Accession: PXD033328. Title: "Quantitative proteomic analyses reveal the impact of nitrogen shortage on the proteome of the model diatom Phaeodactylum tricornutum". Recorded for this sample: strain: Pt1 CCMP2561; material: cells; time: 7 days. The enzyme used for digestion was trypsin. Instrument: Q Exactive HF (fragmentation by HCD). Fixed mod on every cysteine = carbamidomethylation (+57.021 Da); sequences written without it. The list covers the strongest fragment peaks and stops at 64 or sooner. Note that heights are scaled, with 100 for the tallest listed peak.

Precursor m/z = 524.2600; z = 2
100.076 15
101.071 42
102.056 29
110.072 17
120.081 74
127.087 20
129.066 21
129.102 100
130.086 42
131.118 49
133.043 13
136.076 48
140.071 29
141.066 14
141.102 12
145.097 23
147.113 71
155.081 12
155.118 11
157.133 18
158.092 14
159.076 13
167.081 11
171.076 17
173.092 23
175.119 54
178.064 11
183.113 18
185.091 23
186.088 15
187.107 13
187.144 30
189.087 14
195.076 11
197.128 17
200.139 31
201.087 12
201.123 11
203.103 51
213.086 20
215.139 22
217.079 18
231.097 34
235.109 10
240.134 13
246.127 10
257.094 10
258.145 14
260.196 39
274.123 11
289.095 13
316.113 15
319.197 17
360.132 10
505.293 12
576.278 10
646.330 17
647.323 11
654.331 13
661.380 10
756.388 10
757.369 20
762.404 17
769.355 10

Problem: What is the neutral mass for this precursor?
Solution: 1046.505 Da, from (m/z − 1.00728) × 2.

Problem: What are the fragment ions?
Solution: immonium Q = 101.071 | immonium E = 102.056 | y1-H2O+ = 129.102 | y1-NH3+ = 130.086 | immonium C(cam) = 133.043 | y1+ = 147.113 | a2+ = 246.127 | y2+ = 260.196 | b2+ = 274.123 | y6+ = 646.330 | y7-H2O+ = 756.388 | y7-NH3+ = 757.369

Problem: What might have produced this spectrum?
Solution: LCQAAEDLK [99%]